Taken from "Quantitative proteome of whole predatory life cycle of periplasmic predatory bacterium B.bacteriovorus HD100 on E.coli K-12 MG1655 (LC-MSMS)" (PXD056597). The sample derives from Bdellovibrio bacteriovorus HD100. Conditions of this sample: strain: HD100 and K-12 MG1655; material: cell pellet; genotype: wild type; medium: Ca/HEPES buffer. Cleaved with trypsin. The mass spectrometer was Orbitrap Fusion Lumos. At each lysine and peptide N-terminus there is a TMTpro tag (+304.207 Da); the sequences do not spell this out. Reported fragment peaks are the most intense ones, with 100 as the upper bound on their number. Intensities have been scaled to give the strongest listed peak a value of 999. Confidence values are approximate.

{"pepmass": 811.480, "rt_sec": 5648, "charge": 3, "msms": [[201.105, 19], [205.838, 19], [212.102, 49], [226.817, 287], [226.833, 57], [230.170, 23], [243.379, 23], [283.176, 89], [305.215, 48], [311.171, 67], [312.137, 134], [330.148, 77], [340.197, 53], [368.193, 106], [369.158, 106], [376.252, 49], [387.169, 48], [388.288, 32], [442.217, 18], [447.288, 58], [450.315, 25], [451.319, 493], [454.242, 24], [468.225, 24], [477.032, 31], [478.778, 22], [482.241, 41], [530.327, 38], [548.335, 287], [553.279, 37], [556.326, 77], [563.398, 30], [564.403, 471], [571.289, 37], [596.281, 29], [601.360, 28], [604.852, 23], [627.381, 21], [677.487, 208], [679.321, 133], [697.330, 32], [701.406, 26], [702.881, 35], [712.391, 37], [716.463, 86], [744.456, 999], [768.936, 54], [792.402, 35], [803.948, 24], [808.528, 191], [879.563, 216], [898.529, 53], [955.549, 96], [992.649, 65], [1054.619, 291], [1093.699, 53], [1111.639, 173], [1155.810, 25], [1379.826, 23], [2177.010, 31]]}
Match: AATPVPGGVGPMTIAMLLK
Estimated confidence: very high, 99%
Next best: nothing close
Modified residues: only the fixed ones; Elemental formula: C98[13C]14H192N22[15N]4O28S2; Theoretical neutral mass: 2431.4192 Da; Cleavages seen: 15 of 18; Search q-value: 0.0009; Precursor neutral mass: 2431.418 Da
Assignments: 744.456 is b5, 451.319 is y1, 564.403 is y2, 1054.619 is b9, 548.335 is b3, 879.563 is y5, 677.487 is y3, 808.528 is y4, 1111.639 is b10, 312.137 is int PMT-H2O, 368.193 is int PGGVG, 955.549 is b8, 716.463 is a5, 330.148 is int PMT, 311.171 is int VPGG, 992.649 is y6, 447.288 is b2, 898.529 is b7, 1093.699 is y7, 212.102 is int PGG, 376.252 is b1, 387.169 is int GPMT, 305.215 is intact tag, 530.327 is b3-H2O, 627.381 is b4-H2O